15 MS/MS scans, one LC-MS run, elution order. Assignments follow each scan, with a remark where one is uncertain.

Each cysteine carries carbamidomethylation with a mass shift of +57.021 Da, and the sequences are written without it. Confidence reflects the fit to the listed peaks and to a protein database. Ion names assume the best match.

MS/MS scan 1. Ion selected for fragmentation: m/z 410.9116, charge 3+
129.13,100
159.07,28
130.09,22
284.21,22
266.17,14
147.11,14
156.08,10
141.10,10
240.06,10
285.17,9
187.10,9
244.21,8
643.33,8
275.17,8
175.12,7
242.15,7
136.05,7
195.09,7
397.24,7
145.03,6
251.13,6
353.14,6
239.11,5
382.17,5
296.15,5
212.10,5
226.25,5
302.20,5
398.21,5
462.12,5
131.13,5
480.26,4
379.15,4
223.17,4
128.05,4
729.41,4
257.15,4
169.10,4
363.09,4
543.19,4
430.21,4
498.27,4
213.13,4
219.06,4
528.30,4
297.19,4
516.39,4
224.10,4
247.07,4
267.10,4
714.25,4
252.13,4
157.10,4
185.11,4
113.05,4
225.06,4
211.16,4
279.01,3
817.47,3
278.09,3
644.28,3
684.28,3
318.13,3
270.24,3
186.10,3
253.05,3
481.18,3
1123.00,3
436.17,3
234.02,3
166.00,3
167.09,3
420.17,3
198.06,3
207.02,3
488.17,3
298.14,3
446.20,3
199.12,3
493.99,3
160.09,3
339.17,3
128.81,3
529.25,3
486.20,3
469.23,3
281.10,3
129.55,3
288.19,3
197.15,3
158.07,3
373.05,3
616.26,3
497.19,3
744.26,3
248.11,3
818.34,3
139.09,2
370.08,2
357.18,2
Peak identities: 147.11 (y1 +K); 275.17 (y3 +AG); 244.21 (y5^2 +VI); 129.13 (y1-18); 187.10 (y2-17)
Best hit: QVQAFIGVIAGK
How sure: 0.80
Competing matches: something unlisted - 0.20

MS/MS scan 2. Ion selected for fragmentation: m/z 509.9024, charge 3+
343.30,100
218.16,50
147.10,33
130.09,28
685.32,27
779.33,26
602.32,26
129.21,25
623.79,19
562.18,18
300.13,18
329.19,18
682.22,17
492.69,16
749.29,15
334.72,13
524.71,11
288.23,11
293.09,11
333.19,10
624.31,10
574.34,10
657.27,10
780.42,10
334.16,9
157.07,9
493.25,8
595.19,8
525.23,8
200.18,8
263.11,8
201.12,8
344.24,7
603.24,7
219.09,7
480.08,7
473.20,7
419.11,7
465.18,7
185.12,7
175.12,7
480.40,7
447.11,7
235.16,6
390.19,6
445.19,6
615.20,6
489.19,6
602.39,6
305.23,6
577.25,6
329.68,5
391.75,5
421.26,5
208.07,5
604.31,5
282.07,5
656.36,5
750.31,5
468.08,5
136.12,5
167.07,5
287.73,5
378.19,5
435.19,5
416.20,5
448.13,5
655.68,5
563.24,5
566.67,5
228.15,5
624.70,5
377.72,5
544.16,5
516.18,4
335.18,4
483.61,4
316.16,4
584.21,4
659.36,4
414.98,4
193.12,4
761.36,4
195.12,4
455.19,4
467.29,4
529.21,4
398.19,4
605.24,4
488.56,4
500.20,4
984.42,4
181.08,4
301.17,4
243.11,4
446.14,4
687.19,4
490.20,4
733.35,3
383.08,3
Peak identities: 147.10 (y1 +K); 218.16 (y2 +A); 333.19 (y3 +D); 595.19 (y5 +DF); 682.22 (y6 +S); 779.33 (y7 +P); 390.19 (y7^2); 288.23 (b2 +RM); 416.20 (b3 +K); 473.20 (b4 +G); 602.32 (b5 +E); 749.29 (b6 +M(+15.99)); 524.71 (b9^2 +PSD); 130.09 (y1-17); 316.16 (y3-17); 577.25 (y5-18); 398.19 (b3-18); 574.34 (a5); 750.31 (b6 iso1); 780.42 (y7 iso1)
Best hit: RMKGEM(+15.99)PSDFDAK
How sure: 0.99
Stretches of unproven order: R1-M2

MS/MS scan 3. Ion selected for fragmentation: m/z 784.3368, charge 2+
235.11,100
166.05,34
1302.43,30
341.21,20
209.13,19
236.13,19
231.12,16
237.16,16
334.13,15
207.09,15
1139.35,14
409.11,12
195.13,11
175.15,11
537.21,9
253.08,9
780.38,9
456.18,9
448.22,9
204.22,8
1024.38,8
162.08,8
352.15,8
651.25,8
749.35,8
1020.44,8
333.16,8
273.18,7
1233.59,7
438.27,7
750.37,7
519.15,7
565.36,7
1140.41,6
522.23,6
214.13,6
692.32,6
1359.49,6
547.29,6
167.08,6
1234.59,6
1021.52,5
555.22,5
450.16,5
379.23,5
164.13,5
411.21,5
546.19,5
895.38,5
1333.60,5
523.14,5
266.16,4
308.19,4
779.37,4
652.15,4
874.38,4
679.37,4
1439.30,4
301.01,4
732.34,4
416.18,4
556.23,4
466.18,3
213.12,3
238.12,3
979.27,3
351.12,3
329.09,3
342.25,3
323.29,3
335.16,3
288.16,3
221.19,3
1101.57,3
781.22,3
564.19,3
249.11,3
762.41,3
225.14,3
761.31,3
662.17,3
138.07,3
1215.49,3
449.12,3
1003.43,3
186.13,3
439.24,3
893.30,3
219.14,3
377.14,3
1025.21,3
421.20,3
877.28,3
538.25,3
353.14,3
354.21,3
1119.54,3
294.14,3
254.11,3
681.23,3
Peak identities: 175.15 (y1 +R); 522.23 (y4 +FAE); 651.25 (y5 +E); 780.38 (y6 +E); 895.38 (y7 +D); 448.22 (y7^2); 1024.38 (y8 +E); 1139.35 (y9 +D); 1302.43 (y10 +Y); 266.16 (b2 +KH); 877.28 (y7-18); 249.11 (b2-17); 411.21 (b3-18); 652.15 (y5 iso1); 781.22 (y6 iso1); 1025.21 (y8 iso1); 1140.41 (y9 iso1)
Best hit: KHYDEDEEFAER
How sure: 0.90
Stretches of unproven order: K1-H2, F9-E11

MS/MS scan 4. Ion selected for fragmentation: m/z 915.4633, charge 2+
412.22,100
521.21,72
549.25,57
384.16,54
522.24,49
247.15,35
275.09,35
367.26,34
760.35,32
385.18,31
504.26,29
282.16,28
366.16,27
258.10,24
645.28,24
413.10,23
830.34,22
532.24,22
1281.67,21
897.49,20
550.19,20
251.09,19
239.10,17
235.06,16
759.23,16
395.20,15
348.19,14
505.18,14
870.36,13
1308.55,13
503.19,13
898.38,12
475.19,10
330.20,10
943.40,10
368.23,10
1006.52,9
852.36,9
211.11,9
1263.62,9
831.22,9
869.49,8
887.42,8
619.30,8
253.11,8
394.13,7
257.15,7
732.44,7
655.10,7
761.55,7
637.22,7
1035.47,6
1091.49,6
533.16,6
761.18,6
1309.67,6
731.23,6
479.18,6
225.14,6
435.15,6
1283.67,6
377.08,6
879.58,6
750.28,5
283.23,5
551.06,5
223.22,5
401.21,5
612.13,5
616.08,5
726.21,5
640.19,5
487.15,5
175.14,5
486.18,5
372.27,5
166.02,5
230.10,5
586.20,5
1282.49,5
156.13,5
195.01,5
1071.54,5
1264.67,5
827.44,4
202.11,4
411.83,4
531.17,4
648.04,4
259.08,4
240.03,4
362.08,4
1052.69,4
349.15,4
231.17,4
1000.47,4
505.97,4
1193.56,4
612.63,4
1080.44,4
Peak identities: 637.22 (y5); 750.28 (y6 +L); 887.42 (y7 +H); 1000.47 (y8 +I); 1071.54 (y9 +A); 1281.67 (y11 +PL); 275.09 (b2 +(-17.03)-QY); 412.22 (b3 +H); 549.25 (b4 +H); 759.23 (b6 +PL); 830.34 (b7 +A); 943.40 (b8 +I); 1080.44 (b9 +H); 1193.56 (b10 +L); 1308.55 (b11 +D); 230.10 (y2-18); 504.26 (y4-18); 619.30 (y5-18); 732.44 (y6-18); 869.49 (y7-18); 870.36 (y7-17); 1263.62 (y11-18); 257.15 (b2-18); 258.10 (b2-17); 394.13 (b3-18); 395.20 (b3-17); 531.17 (b4-18); 532.24 (b4-17); 247.15 (a2); 384.16 (a3); 521.21 (a4); 413.10 (b3 iso1); 533.16 (b4-17 iso1); 550.19 (b4 iso1); 831.22 (b7 iso1); 1282.49 (y11 iso1); 1309.67 (b11 iso1)
Best hit: (-17.03)-QYHHPLAIHLDHHTK
How sure: 0.99
Stretches of unproven order: Q1-Y2, P5-L6, H12-K15

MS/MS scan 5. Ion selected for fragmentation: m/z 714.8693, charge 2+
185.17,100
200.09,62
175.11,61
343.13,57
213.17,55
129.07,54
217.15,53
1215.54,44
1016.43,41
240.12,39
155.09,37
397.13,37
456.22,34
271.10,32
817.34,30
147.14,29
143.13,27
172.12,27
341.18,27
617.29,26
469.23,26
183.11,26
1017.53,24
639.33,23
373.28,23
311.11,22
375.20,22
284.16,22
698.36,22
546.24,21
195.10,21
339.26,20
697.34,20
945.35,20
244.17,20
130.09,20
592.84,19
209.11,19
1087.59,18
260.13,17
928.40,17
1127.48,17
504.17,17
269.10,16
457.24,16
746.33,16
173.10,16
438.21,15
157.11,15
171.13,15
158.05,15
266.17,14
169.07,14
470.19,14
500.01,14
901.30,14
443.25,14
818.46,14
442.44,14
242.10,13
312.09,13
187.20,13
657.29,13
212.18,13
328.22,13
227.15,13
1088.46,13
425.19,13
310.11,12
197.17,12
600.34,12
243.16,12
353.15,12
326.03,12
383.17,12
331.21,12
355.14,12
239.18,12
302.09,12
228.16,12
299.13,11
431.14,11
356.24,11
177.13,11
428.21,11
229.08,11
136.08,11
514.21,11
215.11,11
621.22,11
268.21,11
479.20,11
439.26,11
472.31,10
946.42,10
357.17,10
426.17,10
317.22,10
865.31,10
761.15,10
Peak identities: 147.14 (y1 +K); 284.16 (y2 +H); 341.18 (y3 +G); 469.23 (y4 +K); 639.33 (y6 +GI); 442.44 (y8^2 +ED); 1087.59 (y10 +GF); 546.24 (b5); 129.07 (y1-18); 266.17 (y2-18); 227.15 (b2-18); 657.29 (b6-18); 1127.48 (b11-18); 217.15 (a2)
Best hit: MIPGFEDGIKGHK
How sure: 0.90
Stretches of unproven order: M1-P3, G4-F5, E6-D7, G8-I9

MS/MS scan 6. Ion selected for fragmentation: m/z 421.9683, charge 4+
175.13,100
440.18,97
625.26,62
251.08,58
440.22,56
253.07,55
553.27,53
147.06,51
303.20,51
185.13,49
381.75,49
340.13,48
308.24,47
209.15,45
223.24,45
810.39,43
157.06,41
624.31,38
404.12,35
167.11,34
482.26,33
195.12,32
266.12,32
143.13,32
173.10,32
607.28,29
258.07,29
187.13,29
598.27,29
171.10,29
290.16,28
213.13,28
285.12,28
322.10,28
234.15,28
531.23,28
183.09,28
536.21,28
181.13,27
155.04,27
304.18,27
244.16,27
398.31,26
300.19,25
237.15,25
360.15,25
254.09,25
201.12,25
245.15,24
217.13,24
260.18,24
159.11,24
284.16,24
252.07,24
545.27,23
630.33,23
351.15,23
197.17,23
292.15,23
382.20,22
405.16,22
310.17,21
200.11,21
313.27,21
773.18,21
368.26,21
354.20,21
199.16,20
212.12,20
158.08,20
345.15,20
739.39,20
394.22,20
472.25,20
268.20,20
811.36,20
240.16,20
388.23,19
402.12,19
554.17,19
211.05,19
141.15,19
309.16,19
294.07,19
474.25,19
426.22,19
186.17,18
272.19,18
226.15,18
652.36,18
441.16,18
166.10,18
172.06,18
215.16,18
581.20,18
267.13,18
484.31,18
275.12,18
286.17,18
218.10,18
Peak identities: 175.13 (y1 +R); 303.20 (y2 +Q); 440.18 (y3 +H); 553.27 (y4 +I); 624.31 (y5 +A); 739.39 (y6 +D); 810.39 (y7 +A); 253.07 (b2 +HD); 340.13 (b3 +S); 625.26 (b6 +LTA); 381.75 (b7^2 +H); 157.06 (y1-18); 285.12 (y2-18); 322.10 (b3-18); 531.23 (b10^2 or y9^2); 536.21 (b5-18 or y4-17); 607.28 (b6-18 or y5-17); 811.36 (y7 iso1)
Best hit: HDSLTAHIADAIHQR
How sure: 0.99
Stretches of unproven order: H1-D2, L4-A6

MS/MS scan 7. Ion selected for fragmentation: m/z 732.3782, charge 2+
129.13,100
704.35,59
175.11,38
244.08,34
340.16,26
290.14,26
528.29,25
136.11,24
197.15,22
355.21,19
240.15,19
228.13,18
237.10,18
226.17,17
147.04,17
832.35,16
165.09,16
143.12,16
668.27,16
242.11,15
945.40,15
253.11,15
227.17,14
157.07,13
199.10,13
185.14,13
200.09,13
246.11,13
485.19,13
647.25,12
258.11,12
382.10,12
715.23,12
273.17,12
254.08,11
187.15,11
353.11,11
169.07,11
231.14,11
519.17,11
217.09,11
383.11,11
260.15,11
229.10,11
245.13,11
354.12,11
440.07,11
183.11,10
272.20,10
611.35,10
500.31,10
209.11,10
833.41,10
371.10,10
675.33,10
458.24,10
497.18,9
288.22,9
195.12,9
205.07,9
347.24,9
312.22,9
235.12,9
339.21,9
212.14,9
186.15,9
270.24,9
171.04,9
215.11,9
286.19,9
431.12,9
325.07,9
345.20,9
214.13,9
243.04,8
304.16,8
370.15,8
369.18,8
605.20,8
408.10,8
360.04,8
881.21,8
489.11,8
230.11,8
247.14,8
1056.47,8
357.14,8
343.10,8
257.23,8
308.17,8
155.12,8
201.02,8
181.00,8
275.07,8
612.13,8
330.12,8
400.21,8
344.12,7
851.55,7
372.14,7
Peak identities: 175.11 (y1 +R); 290.14 (y2 +D); 605.20 (y5 +LSD); 832.35 (y7 +LN); 945.40 (y8 +L); 519.17 (b4); 157.07 (y1-18); 1056.47 (y9-17); 235.12 (a2); 833.41 (y7 iso1)
Best hit: FDKQLLNLSDDR
How sure: 0.90
Stretches of unproven order: F1-Q4, L6-N7, L8-D10

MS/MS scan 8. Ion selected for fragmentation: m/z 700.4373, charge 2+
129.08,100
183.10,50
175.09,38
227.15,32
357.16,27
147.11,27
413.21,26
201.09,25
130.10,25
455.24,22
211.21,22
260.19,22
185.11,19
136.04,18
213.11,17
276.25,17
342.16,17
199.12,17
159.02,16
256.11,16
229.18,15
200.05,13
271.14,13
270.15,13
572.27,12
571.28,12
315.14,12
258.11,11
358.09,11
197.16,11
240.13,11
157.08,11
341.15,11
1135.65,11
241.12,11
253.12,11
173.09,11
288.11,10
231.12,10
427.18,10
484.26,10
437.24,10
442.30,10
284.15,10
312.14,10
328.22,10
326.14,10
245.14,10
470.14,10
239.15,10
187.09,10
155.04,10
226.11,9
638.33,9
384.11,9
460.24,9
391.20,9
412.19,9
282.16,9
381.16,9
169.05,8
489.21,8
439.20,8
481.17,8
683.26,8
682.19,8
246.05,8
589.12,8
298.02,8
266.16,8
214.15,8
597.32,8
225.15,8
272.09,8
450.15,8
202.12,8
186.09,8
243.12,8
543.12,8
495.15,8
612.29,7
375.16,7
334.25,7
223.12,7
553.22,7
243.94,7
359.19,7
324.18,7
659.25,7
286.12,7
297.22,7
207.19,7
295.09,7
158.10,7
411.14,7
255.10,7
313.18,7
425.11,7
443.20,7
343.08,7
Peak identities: 147.11 (y1 +K); 260.19 (y2 +I); 357.16 (y3 +P); 470.14 (y4 +L); 201.09 (b2 +EA); 129.08 (y1-18); 243.12 (y2-17); 183.10 (b2-18); 571.28 (b5-18); 572.27 (b5-17); 173.09 (a2)
Best hit: EAFKLAAAKLPIK
How sure: 0.90
Stretches of unproven order: E1-A2, F3-K9

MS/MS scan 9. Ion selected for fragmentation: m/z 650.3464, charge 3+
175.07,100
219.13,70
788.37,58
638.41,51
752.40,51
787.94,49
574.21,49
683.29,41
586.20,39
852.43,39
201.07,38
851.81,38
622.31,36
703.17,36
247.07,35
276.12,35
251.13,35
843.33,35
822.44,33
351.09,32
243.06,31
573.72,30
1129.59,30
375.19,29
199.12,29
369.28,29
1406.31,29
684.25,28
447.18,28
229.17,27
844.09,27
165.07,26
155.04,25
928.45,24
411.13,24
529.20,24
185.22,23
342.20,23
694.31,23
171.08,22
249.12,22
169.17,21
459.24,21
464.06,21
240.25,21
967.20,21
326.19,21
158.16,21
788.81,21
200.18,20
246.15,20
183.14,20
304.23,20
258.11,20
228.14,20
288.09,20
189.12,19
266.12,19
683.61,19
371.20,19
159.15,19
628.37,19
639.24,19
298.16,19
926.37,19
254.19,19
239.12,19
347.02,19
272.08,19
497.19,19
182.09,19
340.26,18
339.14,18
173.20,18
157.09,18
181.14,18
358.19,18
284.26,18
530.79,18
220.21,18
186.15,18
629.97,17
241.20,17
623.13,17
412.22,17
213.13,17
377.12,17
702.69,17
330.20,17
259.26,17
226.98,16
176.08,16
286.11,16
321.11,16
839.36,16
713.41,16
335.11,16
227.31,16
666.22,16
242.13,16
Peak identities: 175.07 (y1 +R); 246.15 (y2 +A); 586.20 (y5 +NLL); 683.29 (y6 +P); 839.36 (y7 +R); 530.79 (y9^2 +GY); 574.21 (y10^2 +S); 638.41 (y11^2 +E); 703.17 (y12^2 +E); 752.40 (y13^2 +V); 788.37 (y14^2 +A); 851.81 (y15^2 +Q); 247.07 (b2 +VF); 375.19 (b3 +Q); 157.09 (y1-18); 822.44 (y7-17); 1129.59 (y10-17); 219.13 (a2); 342.20 (y3-17 or y6^2)
Best hit: VFQAVEESGYRPNLLAR
How sure: 0.99
Stretches of unproven order: V1-F2, G9-Y10, N13-L15

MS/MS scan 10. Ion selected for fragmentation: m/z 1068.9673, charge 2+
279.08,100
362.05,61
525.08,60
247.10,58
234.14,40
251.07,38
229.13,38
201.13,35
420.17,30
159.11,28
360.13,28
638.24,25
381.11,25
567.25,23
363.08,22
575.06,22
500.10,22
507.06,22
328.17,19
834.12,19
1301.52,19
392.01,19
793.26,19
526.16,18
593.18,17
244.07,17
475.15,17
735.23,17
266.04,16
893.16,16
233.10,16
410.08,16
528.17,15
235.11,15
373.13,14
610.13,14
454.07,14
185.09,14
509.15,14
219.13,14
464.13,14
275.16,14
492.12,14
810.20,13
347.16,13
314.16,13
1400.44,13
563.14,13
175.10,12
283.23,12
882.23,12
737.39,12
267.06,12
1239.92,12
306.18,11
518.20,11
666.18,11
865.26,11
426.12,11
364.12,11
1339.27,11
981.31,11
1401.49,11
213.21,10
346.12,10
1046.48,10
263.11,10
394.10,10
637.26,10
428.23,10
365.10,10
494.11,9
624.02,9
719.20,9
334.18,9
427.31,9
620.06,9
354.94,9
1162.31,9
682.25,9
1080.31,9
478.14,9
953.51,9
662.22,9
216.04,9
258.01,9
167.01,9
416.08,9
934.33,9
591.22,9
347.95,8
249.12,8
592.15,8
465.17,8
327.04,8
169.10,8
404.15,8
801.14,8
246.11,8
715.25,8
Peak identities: 234.14 (y2 +SK); 420.17 (y3 +W); 567.25 (y4 +F); 682.25 (y5 +D); 1301.52 (y10); 279.08 (b2 +YD); 410.08 (b3 +M); 525.08 (b4 +D); 638.24 (b5 +L); 737.39 (b6 +V); 392.01 (b3-18); 507.06 (b4-18); 719.20 (b6-18); 251.07 (a2); 610.13 (a5); 159.11 (W immonium); 526.16 (b4 iso1)
Best hit: YDMDLVVCGHHQDFWSK
How sure: 0.99
Stretches of unproven order: Y1-D2, C8-Q12, S16-K17

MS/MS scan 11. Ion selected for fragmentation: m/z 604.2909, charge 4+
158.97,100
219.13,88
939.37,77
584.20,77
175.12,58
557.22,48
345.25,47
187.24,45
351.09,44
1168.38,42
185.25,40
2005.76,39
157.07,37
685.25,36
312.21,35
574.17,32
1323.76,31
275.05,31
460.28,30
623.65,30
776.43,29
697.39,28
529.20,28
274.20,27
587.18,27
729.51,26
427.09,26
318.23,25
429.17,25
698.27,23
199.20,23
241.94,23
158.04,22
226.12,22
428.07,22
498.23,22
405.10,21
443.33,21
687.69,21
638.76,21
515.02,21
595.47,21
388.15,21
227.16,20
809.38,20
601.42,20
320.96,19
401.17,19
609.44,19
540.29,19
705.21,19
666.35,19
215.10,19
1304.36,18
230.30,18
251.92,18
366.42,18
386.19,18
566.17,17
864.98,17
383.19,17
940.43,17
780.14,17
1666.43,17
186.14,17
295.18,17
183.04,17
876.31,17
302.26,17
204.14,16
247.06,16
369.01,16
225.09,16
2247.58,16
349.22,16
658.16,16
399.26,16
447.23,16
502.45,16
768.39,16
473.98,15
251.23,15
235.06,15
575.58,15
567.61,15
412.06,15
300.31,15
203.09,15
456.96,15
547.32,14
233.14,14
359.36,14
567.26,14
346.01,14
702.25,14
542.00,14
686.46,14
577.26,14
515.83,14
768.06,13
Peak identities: 175.12 (y1 +R); 312.21 (y2 +H); 383.19 (y3 +A); 584.20 (y5 +SN); 697.39 (y6 +L); 349.22 (y6^2); 577.26 (y14^3); 215.10 (b4^2); 557.22 (b5 +E); 685.25 (b6 +K); 687.69 (b11^2); 157.07 (y1-18); 295.18 (y2-17); 566.17 (y5-18); 547.32 (y10-18^2); 158.97 (W immonium)
Best hit: RAEAEKWMDWANQTLSNAHR
How sure: 0.99
Stretches of unproven order: R1-A4, W7-A11, N12-T14, S16-N17

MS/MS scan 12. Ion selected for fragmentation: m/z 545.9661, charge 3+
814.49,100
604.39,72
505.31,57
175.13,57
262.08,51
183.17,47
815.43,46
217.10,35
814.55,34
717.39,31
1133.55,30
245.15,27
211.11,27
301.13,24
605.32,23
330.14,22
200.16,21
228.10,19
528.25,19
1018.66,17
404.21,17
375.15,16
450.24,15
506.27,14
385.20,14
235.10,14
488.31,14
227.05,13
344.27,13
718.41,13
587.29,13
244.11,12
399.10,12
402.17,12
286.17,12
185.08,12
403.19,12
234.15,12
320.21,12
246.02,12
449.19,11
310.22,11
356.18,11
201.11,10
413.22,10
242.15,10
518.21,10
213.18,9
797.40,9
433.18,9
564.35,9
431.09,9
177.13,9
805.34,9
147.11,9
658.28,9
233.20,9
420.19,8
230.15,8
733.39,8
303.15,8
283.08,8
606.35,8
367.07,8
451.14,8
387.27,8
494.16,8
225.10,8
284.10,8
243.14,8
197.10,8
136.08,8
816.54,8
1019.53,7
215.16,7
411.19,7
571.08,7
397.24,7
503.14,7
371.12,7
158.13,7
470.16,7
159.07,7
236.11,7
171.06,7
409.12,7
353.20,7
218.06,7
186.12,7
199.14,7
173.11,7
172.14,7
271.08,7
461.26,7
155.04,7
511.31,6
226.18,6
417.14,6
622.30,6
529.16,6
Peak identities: 175.13 (y1 +R); 303.15 (y2 +K); 404.21 (y3 +T); 505.31 (y4 +T); 604.39 (y5 +V); 717.39 (y6 +L); 814.49 (y7 +P); 1018.66 (y9 +GF); 1133.55 (y10 +D); 262.08 (b2 +FN); 375.15 (b3 +L); 503.14 (b4 +Q); 158.13 (y1-17); 286.17 (y2-17); 387.27 (y3-17); 488.31 (y4-17); 587.29 (y5-17); 622.30 (y11-18^2); 244.11 (b2-18); 234.15 (a2); 658.28 (b6-17 or b12-18^2); 506.27 (y4 iso1); 605.32 (y5 iso1); 718.41 (y6 iso1); 1019.53 (y9 iso1)
Best hit: FNLQDGFPLVTTKR
How sure: 0.99
Stretches of unproven order: F1-N2, G6-F7

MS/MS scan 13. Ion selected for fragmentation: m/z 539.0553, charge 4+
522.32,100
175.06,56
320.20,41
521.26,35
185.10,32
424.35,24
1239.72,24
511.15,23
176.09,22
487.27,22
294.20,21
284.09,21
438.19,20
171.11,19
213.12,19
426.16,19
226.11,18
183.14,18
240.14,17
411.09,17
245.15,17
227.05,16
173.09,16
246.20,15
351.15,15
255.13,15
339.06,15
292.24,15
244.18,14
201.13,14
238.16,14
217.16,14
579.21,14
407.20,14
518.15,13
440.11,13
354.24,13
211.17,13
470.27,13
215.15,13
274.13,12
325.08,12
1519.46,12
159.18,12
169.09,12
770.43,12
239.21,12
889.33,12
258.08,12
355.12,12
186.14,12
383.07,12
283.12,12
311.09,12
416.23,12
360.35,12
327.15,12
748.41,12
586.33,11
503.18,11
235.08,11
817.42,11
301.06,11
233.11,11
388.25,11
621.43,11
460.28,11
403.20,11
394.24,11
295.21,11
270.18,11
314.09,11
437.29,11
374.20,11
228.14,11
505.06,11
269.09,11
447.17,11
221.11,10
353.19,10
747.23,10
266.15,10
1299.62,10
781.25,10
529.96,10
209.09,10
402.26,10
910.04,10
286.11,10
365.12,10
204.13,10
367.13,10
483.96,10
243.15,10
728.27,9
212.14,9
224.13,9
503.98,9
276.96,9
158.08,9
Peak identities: 175.06 (y1 +R); 374.20 (y3 +AK); 487.27 (y4 +L); 586.33 (y5 +V); 770.43 (y7 +LA); 1239.72 (y11); 171.11 (b2 +AV); 284.09 (b3 +I); 158.08 (y1-17); 286.11 (y2-17); 470.27 (y4-17); 266.15 (b3-18)
Best hit: AVIVIMGDDPKEDLAVLAKR
How sure: 0.99
Stretches of unproven order: A1-V2, V4-D9, P10-D13, L14-A15, A18-K19

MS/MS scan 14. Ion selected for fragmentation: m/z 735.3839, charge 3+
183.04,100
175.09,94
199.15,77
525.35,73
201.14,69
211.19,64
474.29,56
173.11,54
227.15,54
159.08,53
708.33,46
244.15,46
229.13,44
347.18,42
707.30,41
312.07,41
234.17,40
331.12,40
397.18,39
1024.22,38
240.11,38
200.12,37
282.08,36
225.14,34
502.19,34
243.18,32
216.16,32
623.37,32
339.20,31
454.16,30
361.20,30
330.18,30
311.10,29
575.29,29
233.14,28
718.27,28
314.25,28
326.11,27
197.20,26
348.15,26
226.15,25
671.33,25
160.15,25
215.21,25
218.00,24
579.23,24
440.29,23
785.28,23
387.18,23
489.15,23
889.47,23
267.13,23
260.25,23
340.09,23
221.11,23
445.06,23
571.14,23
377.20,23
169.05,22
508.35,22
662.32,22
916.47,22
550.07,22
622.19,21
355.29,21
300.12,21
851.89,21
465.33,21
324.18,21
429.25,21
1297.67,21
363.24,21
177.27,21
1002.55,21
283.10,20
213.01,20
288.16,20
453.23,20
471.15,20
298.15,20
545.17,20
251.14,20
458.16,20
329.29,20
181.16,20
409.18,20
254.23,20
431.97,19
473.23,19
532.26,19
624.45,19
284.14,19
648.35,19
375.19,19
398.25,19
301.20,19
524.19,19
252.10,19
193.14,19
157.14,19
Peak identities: 175.09 (y1 +R); 347.18 (y3 +TA); 288.16 (y5^2 +LD); 662.32 (y6 +S); 889.47 (y8 +NI); 1002.55 (y9 +I); 502.19 (y9^2); 227.15 (b2 +LL); 157.14 (y1-18); 330.18 (y3-17); 324.18 (b3-18); 199.15 (a2); 314.25 (a3); 575.29 (y5 or y10^2)
Best hit: LLDDGKEHFFINISLDTAR
How sure: 0.90
Stretches of unproven order: D3-F10, N12-I13, L15-D16, T17-A18

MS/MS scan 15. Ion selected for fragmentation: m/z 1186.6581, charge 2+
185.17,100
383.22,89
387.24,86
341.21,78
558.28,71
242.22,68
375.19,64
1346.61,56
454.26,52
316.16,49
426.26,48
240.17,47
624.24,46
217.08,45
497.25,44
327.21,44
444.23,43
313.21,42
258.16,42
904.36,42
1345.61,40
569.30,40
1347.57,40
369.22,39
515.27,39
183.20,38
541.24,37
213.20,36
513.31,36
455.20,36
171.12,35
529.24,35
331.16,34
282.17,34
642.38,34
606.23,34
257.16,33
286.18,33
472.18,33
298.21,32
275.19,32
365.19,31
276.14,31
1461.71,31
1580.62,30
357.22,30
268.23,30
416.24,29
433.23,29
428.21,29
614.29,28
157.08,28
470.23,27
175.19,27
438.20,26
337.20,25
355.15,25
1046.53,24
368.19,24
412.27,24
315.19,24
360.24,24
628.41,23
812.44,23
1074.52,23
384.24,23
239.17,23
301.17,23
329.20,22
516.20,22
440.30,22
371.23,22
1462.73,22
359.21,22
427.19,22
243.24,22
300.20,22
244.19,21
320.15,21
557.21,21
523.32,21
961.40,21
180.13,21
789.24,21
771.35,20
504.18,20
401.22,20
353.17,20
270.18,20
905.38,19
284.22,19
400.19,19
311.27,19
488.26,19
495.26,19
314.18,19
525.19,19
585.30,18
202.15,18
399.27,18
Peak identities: 275.19 (y2 +QK); 558.28 (y5 +GII); 1461.71 (y14); 185.17 (b2 +IA); 298.21 (b3 +L); 426.26 (b4 +K); 513.31 (b5 +S); 642.38 (b6 +E); 812.44 (b8 +VA); 257.16 (y2-18); 371.23 (y3-17); 495.26 (b5-18); 624.24 (b6-18); 157.08 (a2); 270.18 (a3); 614.29 (a6); 1462.73 (y14 iso1)
Best hit: IALKSEVAVPGIDASTFDGIIQK
How sure: 0.90
Stretches of unproven order: I1-A2, V7-A8, P10-D18, G19-I21, Q22-K23

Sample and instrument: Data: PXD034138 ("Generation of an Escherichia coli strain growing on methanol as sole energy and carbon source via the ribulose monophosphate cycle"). This sample is of Escherichia coli origin. Sample details: material: cells. Protein cleavage by trypsin. The instrument was Orbitrap Fusion Lumos. MS2 resolution: low (0.5 m/z tolerance).